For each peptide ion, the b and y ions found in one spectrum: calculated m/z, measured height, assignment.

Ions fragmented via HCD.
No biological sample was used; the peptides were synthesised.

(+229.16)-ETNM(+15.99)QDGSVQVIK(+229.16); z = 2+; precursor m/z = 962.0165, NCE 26
359.213; 250 b1
376.276; 892 y1
460.260; 107 b2
489.360; 428 y2
574.303; 143 b3
588.428; 250 y3
716.487; 250 y4
721.339; 107 b4
815.555; 107 y5
849.397; 71 b5
902.587; 71 y6
959.609; 999 y7
964.424; 678 b6
1021.446; 36 b7
1074.636; 143 y8
1108.478; 71 b8
1202.694; 107 y9
1207.546; 143 b9
1335.605; 143 b10
1349.730; 36 y10
1434.673; 178 b11
1463.773; 36 y11
1547.757; 250 b12
1564.820; 71 y12

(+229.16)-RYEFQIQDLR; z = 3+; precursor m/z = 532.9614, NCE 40
175.119; 300 y1
193.639; 40 b1++
288.203; 999 y2
339.692; 140 b3++
386.271; 30 b1
403.230; 40 y3
413.226; 50 b4++
477.256; 350 b5++
531.289; 90 y4
533.798; 70 b6++
597.827; 80 b7++
644.373; 90 y5
655.341; 240 b8++
678.377; 50 b3
711.883; 10 b9++
772.431; 30 y6
825.446; 60 b4
919.500; 40 y7
953.504; 110 b5
1048.542; 10 y8
1066.588; 20 b6
1211.605; 10 y9

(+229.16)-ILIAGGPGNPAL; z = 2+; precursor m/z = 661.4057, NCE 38
132.102; 40 y1
203.139; 90 y2
300.192; 609 y3
343.254; 270 b1
414.235; 20 y4
456.338; 440 b2
568.309; 30 y6
569.422; 539 b3
640.460; 480 b4
697.481; 420 b5
754.502; 999 b6
908.577; 170 b8
1022.620; 450 b9

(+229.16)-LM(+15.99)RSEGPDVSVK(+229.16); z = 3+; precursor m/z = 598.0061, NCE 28
376.276; 147 y1
431.736; 176 b5++
475.344; 88 y2
562.376; 206 y3
566.287; 999 b8++
615.821; 88 b9++
661.445; 441 y4
930.546; 59 y7

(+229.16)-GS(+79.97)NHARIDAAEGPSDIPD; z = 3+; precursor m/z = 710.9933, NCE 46
231.098; 999 y2
287.192; 50 b1
353.150; 20 b4++
466.719; 30 b6++
580.774; 80 b8++
616.293; 50 b9++
651.811; 20 b10++
716.333; 10 b11++
744.843; 10 b12++
1045.514; 10 b7

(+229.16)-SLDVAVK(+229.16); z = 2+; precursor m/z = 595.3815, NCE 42
317.202; 330 b1
376.276; 519 y1
430.286; 120 b2
475.344; 280 y2
545.313; 999 b3
546.381; 250 y3
644.382; 310 b4
645.450; 230 y4
715.419; 410 b5
760.477; 90 y5
814.487; 110 b6
873.561; 50 y6

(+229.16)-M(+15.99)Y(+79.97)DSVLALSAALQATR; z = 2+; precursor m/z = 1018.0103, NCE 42
175.119; 999 y1
276.167; 240 y2
347.204; 320 y3
377.206; 130 b1
475.262; 240 y4
588.346; 200 y5
659.383; 230 y6
730.421; 260 y7
735.262; 80 b3
817.453; 410 y8
822.294; 90 b4
921.363; 180 b5
930.537; 330 y9
1001.574; 490 y10
1034.447; 90 b6
1105.484; 60 b7
1114.658; 400 y11
1213.726; 220 y12
1300.758; 599 y13
1415.785; 120 y14
1658.815; 60 y15

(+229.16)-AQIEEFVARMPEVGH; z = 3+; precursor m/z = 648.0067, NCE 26
156.077; 639 y1
213.098; 380 y2
301.207; 10 b1
312.167; 150 y3
429.266; 30 b2
448.724; 20 y8++
498.258; 10 y9++
538.262; 80 y5
542.350; 30 b3
571.792; 100 y10++
636.314; 70 y11++
637.359; 110 b9++
669.302; 30 y6
671.393; 70 b4
702.879; 130 b10++
751.405; 20 b11++
800.435; 130 b5
815.927; 490 b12++
825.404; 20 y7
865.461; 430 b13++
893.972; 999 b14++
896.441; 50 y8
947.504; 50 b6
995.509; 20 y9
1046.572; 10 b7

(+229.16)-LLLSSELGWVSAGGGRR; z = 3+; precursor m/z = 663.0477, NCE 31
175.119; 390 y1
194.624; 10 y3++
223.135; 20 y4++
251.646; 60 y5++
287.164; 80 y6++
330.680; 190 y7++
331.220; 10 y2
343.254; 280 b1
380.215; 190 y8++
388.242; 10 y3
445.263; 50 y4
456.338; 190 b2
473.254; 130 y9++
501.765; 170 y10++
502.284; 230 y5
558.307; 609 y11++
569.422; 200 b3
573.322; 140 y6
622.828; 30 y12++
656.454; 120 b4
660.354; 569 y7
666.344; 50 y13++
709.860; 150 y14++
743.486; 90 b5
759.422; 240 y8
766.402; 220 y15++
822.944; 450 y16++
872.529; 759 b6
907.012; 330 b16++
945.501; 40 y9
985.613; 180 b7
1002.523; 90 y10
1042.635; 999 b8
1115.607; 20 y11
1228.714; 140 b9
1327.782; 30 b10
1656.916; 10 b15

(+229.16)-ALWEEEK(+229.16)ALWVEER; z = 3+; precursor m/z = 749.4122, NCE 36
175.119; 869 y1
301.207; 569 b1
304.162; 999 y2
414.291; 440 b2
433.204; 80 y3
532.273; 120 y4
600.371; 220 b3
630.369; 240 y8++
672.882; 330 b7++
694.890; 260 y9++
708.400; 589 b8++
729.413; 260 b4
759.412; 250 y10++
764.942; 809 b9++
823.933; 160 y11++
831.436; 150 y6
857.982; 460 b10++
902.473; 220 y7
907.516; 310 b11++
916.973; 270 y12++
972.038; 569 b12++
973.515; 370 y13++
987.498; 140 b6
1036.559; 440 b13++
1344.756; 200 b7

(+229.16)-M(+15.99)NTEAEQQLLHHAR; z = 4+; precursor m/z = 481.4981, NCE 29
175.119; 80 y1
246.156; 100 y2
260.641; 40 y4++
317.183; 30 y5++
373.725; 50 y6++
377.206; 100 b1
383.215; 200 y3
401.551; 20 y10+++
437.754; 80 y7++
491.249; 200 b2
501.783; 170 y8++
520.274; 320 y4
566.305; 310 y9++
592.296; 210 b3
601.823; 999 y10++
633.358; 200 y5
666.344; 250 y11++
721.339; 140 b4
746.442; 100 y6
792.376; 50 b5
874.501; 90 y7
1002.559; 20 y8

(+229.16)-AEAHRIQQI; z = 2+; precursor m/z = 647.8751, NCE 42
260.160; 61 y2
301.207; 515 b1
319.677; 363 b4++
397.727; 605 b5++
430.250; 999 b2
433.254; 151 y7++
454.269; 303 b6++
501.287; 939 b3
518.298; 515 b7++
582.328; 303 b8++
638.346; 605 b4
657.404; 212 y5
794.463; 303 y6
865.500; 605 y7
994.543; 363 y8

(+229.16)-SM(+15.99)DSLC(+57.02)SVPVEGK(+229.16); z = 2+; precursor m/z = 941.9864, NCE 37
317.202; 110 b1
376.276; 120 y1
433.297; 390 y2
464.238; 10 b2
562.340; 220 y3
579.265; 80 b3
661.408; 40 y4
666.297; 50 b4
758.461; 999 y5
779.381; 30 b5
857.529; 80 y6
939.411; 30 b6
944.561; 50 y7
1026.443; 60 b7
1104.592; 70 y8
1125.512; 40 b8
1217.676; 30 y9
1304.708; 60 y10
1419.735; 10 y11

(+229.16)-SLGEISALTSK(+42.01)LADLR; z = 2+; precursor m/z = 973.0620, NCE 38
175.119; 180 y1
288.203; 999 y2
317.202; 240 b1
403.230; 30 y3
430.286; 110 b2
474.267; 20 y4
487.308; 60 b3
587.351; 20 y5
616.350; 190 b4
729.434; 70 b5
816.466; 50 b6
844.489; 10 y7
887.504; 50 b7
945.536; 20 y8
1000.588; 30 b8
1058.620; 20 y9
1101.635; 10 b9
1188.667; 20 b10
1216.690; 20 y11